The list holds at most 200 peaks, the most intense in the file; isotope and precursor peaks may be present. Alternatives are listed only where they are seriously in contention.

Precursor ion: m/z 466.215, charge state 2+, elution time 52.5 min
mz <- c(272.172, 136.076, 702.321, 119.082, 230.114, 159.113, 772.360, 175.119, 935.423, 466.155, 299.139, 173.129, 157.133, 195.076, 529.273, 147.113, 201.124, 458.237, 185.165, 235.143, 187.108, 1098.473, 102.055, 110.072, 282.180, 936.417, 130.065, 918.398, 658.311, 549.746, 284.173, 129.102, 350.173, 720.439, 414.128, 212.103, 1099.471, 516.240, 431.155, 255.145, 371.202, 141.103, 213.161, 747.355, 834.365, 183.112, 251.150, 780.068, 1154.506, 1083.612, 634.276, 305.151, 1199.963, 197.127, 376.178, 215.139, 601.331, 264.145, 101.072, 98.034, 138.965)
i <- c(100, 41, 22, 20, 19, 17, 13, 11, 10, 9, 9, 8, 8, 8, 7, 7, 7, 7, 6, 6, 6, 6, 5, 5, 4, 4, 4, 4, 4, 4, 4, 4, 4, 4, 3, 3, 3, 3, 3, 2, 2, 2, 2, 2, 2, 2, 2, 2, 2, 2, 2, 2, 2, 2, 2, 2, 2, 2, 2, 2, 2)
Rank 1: TQWEDPR
Confidence: 0.95
Modified residues: none
Formula: C40H58N12O14
Bonds covered: 4 of 6
Residues the ladder does not order: T1-Q2, E4-D5
Fragment assignments: 101.072 is Q immonium; 102.055 is E immonium; 175.119 is y1; 212.103 is b2-H2O; 230.114 is b2; 255.145 is y2-NH3; 272.172 is y2; 431.155 is internal WED; 516.240 is y4; 702.321 is y5
Further peaks fit a co-eluting peptide: ISVYYNEASSHK (3+), giving 147.113 is y1; 201.124 is b2; 284.173 is y2; 371.202 is y3; 458.237 is y4; 529.273 is y5; 658.311 is y6; 772.360 is y7; 935.423 is y8

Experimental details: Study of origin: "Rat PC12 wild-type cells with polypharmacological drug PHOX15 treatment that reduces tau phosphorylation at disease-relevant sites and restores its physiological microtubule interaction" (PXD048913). The biological source of the sample is Rattus norvegicus. The protein sample was treated with trypsin for digestion. The measurements were made on Q Exactive.